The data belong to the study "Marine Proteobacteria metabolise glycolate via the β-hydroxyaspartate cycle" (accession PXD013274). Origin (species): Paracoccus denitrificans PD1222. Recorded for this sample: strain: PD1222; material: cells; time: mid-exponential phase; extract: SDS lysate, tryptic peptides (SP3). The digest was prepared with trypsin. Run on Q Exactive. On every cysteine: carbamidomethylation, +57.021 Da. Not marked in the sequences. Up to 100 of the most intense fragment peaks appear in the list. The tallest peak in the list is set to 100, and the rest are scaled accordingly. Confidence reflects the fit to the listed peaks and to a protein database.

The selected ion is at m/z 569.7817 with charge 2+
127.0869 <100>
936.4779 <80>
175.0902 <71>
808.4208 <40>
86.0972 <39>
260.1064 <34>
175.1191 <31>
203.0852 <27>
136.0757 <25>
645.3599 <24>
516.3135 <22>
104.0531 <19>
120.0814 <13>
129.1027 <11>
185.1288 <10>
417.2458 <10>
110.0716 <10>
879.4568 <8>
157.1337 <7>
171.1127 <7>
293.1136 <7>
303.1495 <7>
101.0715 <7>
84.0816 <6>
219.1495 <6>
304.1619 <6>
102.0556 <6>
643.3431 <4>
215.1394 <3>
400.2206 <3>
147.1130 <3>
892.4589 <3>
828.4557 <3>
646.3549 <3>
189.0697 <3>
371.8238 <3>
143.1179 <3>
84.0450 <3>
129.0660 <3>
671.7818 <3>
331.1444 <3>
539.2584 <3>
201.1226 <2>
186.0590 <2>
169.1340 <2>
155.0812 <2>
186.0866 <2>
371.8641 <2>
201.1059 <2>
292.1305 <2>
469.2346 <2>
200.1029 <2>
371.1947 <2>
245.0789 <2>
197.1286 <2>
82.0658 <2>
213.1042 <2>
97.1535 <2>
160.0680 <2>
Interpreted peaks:
| m/z | ion |
|---|---|
| 175.1191 | y1 +R |
| 304.1619 | y2 +E |
| 417.2458 | y3 +L |
| 516.3135 | y4 +V |
| 645.3599 | y5 +E |
| 808.4208 | y6 +Y |
| 879.4568 | y7 +A |
| 936.4779 | y8 +G |
| 203.0852 | b2 +AM |
| 260.1064 | b3 +G |
| 331.1444 | b4 +A |
| 400.2206 | y3-NH3 |
| 175.0902 | a2 |
| 303.1495 | a4 |
| 101.0715 | internal-GA-CO |
| 129.0660 | internal-GA |
| 189.0697 | internal-MG |
| 292.1305 | internal-GAY |
| 293.1136 | internal-YE |
| 84.0450 | imm(E-H2O) |
| 86.0972 | imm(L/I) |
| 102.0556 | imm(E) |
| 104.0531 | imm(M) |
| 136.0757 | imm(Y) |
Sequence: AMGAYEVLER (confident, 99%)
PTMs: none
Mass error: +0.0 ppm
Share of listed intensity explained: 67%
Bonds covered: 8 of 9
From protein: Putative ferric uptake regulator, Fur family (Pden_4139, A1B9K9)
Residues: 55-64
Taxon: Paracoccus denitrificans
Precursor neutral mass: 1137.549 Da
Order not shown by the fragments: A1-M2